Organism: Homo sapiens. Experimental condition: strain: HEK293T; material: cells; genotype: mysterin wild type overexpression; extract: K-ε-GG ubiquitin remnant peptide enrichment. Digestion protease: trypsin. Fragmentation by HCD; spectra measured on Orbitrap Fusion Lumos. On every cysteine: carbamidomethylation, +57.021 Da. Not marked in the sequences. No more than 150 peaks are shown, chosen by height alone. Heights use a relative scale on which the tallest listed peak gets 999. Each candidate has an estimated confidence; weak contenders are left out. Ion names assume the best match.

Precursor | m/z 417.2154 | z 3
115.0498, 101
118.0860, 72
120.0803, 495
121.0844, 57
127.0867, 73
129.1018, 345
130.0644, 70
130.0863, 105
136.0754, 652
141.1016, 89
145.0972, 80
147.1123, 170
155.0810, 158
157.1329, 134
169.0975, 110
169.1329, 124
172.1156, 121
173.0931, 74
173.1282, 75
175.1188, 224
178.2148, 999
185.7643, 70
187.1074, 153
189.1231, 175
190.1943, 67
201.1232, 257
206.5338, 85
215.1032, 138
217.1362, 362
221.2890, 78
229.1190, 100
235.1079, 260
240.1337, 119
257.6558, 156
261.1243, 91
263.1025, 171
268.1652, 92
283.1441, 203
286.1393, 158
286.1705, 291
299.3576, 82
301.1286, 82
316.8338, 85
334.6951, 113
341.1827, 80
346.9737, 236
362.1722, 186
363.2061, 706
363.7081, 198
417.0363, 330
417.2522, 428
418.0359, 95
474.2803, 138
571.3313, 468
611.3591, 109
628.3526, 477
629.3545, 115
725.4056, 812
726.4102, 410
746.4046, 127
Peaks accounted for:
ion	m/z
y1+	175.1188
y3+	474.2803
y4+	571.3313
y4++	286.1705
y5+	628.3526
y6+	725.4056
y6++	363.2061
b2+	215.1032
b3+	362.1722
a2+	187.1074
internal PG-CO	127.0867
internal PG	155.0810
internal DF-CO	235.1079
internal YP	261.1243
internal DF	263.1025
imm F	120.0803
imm Y	136.0754
imm F isotope	121.0844
y6++ isotope	363.7081
y5+ isotope	629.3545
y6+ isotope	726.4102
Best hit: VDFYPGPGK[GG]R
Estimated confidence: 0.99
Modifications: a diglycine remnant of ubiquitin on K9 | Monoisotopic mass: 1248.6251 Da | Precursor error: -0.6 ppm | Share of listed intensity explained: 50% | Backbone bonds with an ion: 7 of 9 | From protein: UDP-N-acetylglucosamine transferase subunit ALG13 (ALG13, Q9NP73) | Precursor neutral mass: 1248.624 Da